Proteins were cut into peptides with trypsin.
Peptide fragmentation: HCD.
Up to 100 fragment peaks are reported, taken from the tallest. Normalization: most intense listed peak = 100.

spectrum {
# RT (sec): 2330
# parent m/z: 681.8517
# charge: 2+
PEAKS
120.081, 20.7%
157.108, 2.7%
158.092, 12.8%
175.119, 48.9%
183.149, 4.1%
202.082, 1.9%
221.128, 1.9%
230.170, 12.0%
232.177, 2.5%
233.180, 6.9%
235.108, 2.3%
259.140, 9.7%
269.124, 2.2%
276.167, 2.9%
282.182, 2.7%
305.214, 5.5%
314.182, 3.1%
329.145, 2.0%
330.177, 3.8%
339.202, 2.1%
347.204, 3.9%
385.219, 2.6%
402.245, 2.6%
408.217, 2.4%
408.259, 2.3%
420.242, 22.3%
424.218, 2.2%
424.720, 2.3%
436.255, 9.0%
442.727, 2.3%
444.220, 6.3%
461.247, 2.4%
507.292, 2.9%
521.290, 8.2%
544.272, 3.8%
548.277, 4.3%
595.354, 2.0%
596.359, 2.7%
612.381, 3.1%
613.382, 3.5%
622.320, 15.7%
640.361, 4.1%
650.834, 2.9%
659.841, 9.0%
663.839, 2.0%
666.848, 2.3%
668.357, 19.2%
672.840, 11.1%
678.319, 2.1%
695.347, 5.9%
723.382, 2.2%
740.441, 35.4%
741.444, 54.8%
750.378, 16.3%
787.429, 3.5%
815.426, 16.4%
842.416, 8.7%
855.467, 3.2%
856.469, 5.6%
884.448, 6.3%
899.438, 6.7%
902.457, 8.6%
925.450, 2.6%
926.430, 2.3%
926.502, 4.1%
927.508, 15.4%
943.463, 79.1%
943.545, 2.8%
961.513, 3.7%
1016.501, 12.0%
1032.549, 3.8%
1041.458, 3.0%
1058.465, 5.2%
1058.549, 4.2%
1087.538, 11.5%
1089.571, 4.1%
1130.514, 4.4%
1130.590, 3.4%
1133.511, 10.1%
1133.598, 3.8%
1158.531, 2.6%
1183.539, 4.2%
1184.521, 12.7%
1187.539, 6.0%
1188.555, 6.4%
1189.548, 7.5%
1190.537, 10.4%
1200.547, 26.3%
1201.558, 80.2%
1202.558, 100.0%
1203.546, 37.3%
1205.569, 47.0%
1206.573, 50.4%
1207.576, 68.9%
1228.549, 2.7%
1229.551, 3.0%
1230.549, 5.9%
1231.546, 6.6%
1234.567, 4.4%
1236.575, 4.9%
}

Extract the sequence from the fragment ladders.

The precursor ion at m/z 681.8517 carries charge 2+, so its neutral mass is 1361.689 Da.

y ions read from the C-terminal end; the starting point is water plus a proton (19.018):
y1 175.119: +156.101 = R
y2 276.167: +101.048 = T
y3 347.204: +71.037 = A
y4 461.247: +114.043 = N
y5 548.277: +87.030 = S
y6 695.347: +147.070 = F
y7 842.416: +147.069 = F
y8 943.463: +101.047 = T
Spacing between the final y ion and MH+: 419.23 = D with the terminal +304.21

For the b series, read from the N-terminus and start from a proton (1.007):
b1 420.242: +419.235 = D with the terminal +304.21
b2 521.290: +101.048 = T
b3 668.357: +147.067 = F
b4 815.426: +147.069 = F
b5 902.457: +87.031 = S
b6 1016.501: +114.044 = N
b7 1087.538: +71.037 = A
Going from the last b ion to the whole peptide (MH+ minus water): 257.15 = a mass that would fit R + T

The matched sequence, [+304.2071]-DTFFSNATR, has a theoretical mass of 1361.690 Da.

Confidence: confident, 99%
Matched peaks:
175.12  y1+
276.17  y2+
347.20  y3+
461.25  y4+
548.28  y5+
695.35  y6+
842.42  y7+
943.46  y8+
420.24  b1+
521.29  b2+
668.36  b3+
815.43  b4+
902.46  b5+
1016.50  b6+
1087.54  b7+
157.11  y1-H2O+
158.09  y1-NH3+
259.14  y2-NH3+
330.18  y3-NH3+
444.22  y4-NH3+
678.32  y6-NH3+
925.45  y8-H2O+
926.43  y8-NH3+
884.45  b5-H2O+
640.36  a3+
787.43  a4+
120.08  imm. F
305.21  cleaved tag